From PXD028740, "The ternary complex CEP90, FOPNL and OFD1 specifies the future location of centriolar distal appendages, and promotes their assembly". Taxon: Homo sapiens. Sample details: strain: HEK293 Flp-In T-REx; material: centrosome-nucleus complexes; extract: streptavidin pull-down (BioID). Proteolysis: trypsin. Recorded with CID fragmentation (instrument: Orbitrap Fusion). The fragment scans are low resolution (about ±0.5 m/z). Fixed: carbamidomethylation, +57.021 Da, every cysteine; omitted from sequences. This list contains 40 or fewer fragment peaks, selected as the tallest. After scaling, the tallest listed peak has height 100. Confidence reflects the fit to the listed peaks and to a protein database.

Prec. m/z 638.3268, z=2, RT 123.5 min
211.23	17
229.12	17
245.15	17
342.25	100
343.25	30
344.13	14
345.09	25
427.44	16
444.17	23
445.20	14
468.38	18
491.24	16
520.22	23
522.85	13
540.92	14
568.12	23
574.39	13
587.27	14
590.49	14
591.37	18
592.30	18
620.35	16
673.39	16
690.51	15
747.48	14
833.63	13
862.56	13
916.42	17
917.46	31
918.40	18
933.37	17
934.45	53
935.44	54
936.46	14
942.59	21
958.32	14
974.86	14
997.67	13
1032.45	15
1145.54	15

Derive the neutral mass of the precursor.
Applying (m/z − 1.00728) × 2 yields 1274.639 Da.

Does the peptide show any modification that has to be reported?
No modifications to list.

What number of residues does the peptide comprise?
Peptide length = 11 residues.

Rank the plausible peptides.
- TENVFVDEPLI (confident)

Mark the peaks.
245.15: y2+, 342.25: y3+, 345.09: b3+, 444.17: b4+, 591.37: b5+, 673.39: b6-NH3+, 916.42: b8-H2O+, 917.46: b8-NH3+, 918.40: b8-NH3+ M+1, 934.45: b8+